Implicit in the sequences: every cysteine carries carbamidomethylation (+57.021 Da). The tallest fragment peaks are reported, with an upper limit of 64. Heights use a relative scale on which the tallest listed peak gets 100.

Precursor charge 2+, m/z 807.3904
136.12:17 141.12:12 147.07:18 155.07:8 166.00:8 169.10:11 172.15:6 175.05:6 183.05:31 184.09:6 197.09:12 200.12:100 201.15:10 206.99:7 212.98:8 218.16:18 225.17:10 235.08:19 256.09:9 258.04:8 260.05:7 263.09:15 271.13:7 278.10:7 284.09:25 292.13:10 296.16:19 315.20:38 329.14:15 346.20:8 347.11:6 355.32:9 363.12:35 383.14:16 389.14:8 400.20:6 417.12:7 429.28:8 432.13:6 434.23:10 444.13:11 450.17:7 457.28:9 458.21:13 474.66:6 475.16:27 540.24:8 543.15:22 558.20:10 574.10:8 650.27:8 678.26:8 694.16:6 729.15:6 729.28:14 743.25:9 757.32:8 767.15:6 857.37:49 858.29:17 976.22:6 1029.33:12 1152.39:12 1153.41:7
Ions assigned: y1+ = 147.07, y2+ = 218.16, y3+ = 315.20, y4+ = 475.16, y8+ = 857.37, y8++ = 429.28, y11+ = 1152.39, b3+ = 363.12, b7+ = 757.32, b12++ = 650.27, y4-H2O+ = 457.28, y4-NH3+ = 458.21, b2-NH3+ = 183.05, b3-NH3+ = 346.20, b4-H2O+ = 444.13, a2+ = 172.15, a4+ = 434.23, b2+ or y2-H2O+ = 200.12, imm Y = 136.12, y8+ 13C = 858.29, y11+ 13C = 1153.41
Sequence: AQYVASHPGEVCPAK (prob. 99%)
Elemental formula: C70H108N20O22S
Theoretical neutral mass: 1612.7668 Da
Error: -0.3 ppm
Source protein: Alkyl hydroperoxide reductase C (ahpC, P0AE10)
Location: 155-169
Measured neutral mass: 1612.766 Da
Cleavage: one end was not made by the enzyme

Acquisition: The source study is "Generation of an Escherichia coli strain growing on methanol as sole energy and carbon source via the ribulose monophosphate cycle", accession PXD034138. Organism: Escherichia coli. Recorded for this sample: material: cells. Peptides were produced with trypsin as the protease. Mass spectrometer used: Orbitrap Fusion Lumos. Fragment masses are of low resolution, good to about 0.5 m/z.